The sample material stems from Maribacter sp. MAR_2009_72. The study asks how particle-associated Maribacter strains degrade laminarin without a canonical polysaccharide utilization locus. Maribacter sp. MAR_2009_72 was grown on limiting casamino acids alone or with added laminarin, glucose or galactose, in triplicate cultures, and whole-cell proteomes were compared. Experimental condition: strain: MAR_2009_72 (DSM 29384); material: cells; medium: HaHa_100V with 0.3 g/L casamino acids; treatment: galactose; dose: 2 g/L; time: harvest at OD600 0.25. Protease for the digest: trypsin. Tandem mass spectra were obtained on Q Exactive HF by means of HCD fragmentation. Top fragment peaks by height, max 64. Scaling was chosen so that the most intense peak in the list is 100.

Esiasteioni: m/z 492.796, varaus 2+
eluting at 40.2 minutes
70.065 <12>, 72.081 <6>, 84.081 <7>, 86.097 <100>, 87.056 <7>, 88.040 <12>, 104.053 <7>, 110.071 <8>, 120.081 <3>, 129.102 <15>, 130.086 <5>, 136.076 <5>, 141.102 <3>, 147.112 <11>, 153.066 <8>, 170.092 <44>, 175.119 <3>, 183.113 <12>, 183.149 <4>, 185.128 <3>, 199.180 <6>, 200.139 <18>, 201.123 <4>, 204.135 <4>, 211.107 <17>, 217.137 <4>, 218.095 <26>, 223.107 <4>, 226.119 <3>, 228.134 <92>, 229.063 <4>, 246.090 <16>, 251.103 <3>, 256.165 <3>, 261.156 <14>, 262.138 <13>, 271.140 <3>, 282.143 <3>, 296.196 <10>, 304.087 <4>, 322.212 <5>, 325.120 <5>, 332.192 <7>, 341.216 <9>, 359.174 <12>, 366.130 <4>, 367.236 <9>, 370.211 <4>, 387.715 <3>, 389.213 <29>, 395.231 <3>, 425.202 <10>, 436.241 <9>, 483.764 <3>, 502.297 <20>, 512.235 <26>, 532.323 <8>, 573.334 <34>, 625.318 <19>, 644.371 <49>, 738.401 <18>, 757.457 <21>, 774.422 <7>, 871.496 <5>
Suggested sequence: LNIAAIGAGGK
Match probability: 0.65
Could also be: LNLAAIGAGGK (confidence 0.30)
Mass alone cannot separate the I and L versions.
Fragment matches, taking the likeliest candidate: 147.112 -> y1, 204.135 -> y2, 261.156 -> y3, 332.192 -> y4, 389.213 -> y5, 502.297 -> y6, 573.334 -> y7, 644.371 -> y8, 757.457 -> y9, 871.496 -> y10, 228.134 -> b2, 341.216 -> b3, 129.102 -> y1-H2O, 130.086 -> y1-NH3, 211.107 -> b2-NH3, 395.231 -> b4-NH3, 200.139 -> a2, 185.128 -> internal IA, 256.165 -> internal IAA, 84.081 -> Imm-K-NH3, 86.097 -> Imm-L/I, 87.056 -> Imm-N